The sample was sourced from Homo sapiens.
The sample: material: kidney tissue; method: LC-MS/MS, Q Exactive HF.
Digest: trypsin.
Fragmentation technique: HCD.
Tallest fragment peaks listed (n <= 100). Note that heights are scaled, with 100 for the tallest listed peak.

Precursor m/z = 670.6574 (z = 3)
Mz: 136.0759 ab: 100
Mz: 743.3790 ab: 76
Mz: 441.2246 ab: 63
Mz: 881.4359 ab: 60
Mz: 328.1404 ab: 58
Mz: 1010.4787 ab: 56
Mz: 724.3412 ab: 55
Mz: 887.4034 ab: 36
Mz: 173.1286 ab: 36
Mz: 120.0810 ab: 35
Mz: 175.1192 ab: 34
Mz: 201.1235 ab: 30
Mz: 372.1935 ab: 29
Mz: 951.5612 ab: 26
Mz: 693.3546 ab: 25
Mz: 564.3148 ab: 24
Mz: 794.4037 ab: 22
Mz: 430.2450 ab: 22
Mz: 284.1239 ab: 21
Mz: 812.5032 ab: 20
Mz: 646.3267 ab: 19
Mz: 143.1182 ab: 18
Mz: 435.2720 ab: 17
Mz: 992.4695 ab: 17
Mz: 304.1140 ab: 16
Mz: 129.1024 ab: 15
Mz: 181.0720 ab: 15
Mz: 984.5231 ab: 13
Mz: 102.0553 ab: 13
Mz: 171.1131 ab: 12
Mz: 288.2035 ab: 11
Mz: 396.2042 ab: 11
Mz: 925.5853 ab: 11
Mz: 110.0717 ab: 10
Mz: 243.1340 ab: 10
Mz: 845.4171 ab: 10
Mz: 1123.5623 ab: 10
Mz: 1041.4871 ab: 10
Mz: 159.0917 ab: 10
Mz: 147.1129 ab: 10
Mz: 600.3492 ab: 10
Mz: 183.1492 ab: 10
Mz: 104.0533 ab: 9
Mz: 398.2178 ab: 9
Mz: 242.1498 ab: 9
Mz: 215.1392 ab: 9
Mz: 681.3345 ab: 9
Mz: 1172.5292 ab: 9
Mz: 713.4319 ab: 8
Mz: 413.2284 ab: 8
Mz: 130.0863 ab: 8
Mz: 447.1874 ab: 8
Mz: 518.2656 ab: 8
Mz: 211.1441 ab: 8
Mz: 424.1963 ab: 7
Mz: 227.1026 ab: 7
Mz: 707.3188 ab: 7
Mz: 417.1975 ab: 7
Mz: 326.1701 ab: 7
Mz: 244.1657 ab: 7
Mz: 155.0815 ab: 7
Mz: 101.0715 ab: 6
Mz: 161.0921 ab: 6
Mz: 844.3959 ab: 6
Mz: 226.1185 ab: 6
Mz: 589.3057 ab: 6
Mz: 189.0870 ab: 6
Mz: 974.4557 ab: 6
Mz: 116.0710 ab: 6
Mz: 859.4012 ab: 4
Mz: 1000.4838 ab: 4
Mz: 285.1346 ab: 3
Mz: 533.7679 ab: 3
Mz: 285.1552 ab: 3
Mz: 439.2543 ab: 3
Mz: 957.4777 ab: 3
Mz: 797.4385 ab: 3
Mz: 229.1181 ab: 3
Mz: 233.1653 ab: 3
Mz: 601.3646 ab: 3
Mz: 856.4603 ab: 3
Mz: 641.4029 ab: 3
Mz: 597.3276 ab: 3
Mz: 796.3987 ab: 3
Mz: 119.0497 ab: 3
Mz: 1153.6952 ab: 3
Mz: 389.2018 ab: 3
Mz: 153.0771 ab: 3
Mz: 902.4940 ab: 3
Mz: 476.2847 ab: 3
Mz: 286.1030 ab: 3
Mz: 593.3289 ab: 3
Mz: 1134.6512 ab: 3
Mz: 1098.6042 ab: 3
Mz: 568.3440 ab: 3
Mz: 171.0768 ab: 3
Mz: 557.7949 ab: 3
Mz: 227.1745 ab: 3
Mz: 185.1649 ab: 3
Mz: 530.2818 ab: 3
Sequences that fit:
* (carb)-HFIPADYLESTEEFIR	0.99
Precursor mass error: -1.3 ppm | Share of listed intensity explained: 54% | From protein: Sorbin and SH3 domain-containing protein 1 (SORBS1, Q9BX66) | Position in protein: 716-731 | Species: Homo sapiens | Neutral mass: 2008.950 Da | Residues the ladder does not order: P4-D6
Fragment annotation: 175.1192 = y1 +R | 288.2035 = y2 +I | 435.2720 = y3 +F | 564.3148 = y4 +E | 693.3546 = y5 +E | 794.4037 = y6 +T | 881.4359 = y7 +S | 1010.4787 = y8 +E | 1123.5623 = y9 +L | 181.0720 = b1 +(carb)-H | 328.1404 = b2 +F | 441.2246 = b3 +I | 724.3412 = b6 +PAD | 887.4034 = b7 +Y | 1000.4838 = b8 +L | 992.4695 = y8-H2O | 153.0771 = a1 | 413.2284 = a3 | 161.0921 = internal ST-CO | 171.0768 = internal ST-H2O | 183.1492 = internal IP-CO | 189.0870 = internal ST | 211.1441 = internal IP | 215.1392 = internal LE-CO | 243.1340 = internal LE | 284.1239 = internal PAD | 447.1874 = internal PADY | 102.0553 = immonium E | 110.0717 = immonium H | 120.0810 = immonium F | 136.0759 = immonium Y